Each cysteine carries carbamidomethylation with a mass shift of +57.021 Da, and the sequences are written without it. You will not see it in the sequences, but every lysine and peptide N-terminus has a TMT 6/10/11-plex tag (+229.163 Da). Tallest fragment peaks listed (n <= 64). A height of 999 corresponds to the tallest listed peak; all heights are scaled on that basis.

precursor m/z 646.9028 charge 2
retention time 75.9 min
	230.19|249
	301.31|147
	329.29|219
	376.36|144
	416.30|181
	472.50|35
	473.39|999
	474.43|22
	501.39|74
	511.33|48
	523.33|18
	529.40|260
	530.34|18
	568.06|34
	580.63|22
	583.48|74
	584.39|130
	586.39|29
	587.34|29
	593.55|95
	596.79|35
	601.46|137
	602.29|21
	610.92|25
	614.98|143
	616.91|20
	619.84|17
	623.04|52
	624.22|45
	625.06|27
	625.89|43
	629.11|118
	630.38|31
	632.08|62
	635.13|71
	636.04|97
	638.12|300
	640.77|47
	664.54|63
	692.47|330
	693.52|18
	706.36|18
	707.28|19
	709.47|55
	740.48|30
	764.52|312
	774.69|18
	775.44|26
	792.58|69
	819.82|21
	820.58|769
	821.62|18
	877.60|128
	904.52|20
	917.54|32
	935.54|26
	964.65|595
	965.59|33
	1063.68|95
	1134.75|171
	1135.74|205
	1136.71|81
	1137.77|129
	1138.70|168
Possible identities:
  VSLYQPK, confident
Modifications: only the fixed ones; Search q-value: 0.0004; From protein: DDB1- and CUL4-associated factor 10 (DCAF10, Q5QP82); Species: Homo sapiens; Observed mass: 1291.791 Da; Order taken from the database: none
Assignments: y1 376.36 | y2 473.39 | y3 601.46 | y4 764.52 | y5 877.60 | y6 964.65 | b1 329.29 | b2 416.30 | b3 529.40 | b4 692.47 | b5 820.58 | b6 917.54 | y3-H2O 583.48 | y3-NH3 584.39 | b3-H2O 511.33 | a1 301.31 | a3 501.39 | a4 664.54 | a5 792.58 | parent-H2O++ 638.12 | y2 13C 474.43 | b3 13C 530.34 | y3 13C 602.29 | b4 13C 693.52 | b5 13C 821.62 | y6 13C 965.59

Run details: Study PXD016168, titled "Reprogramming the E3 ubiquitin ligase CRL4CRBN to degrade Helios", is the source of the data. Origin (species): Homo sapiens. Recorded for this sample: run type: fraction series; strain: Jurkat; material: cells; health: T-cell acute lymphoblastic leukemia cell line; time: 4 hours; tmt channels: vehicle (DMSO) x3, ALV1 1 µM, ALV2 1 µM; fraction: 13. Proteolysis was carried out with trypsin. The fragmentation method was CID, and the measurements were made on Orbitrap Fusion Lumos. MS2 resolution: low (0.5 m/z tolerance).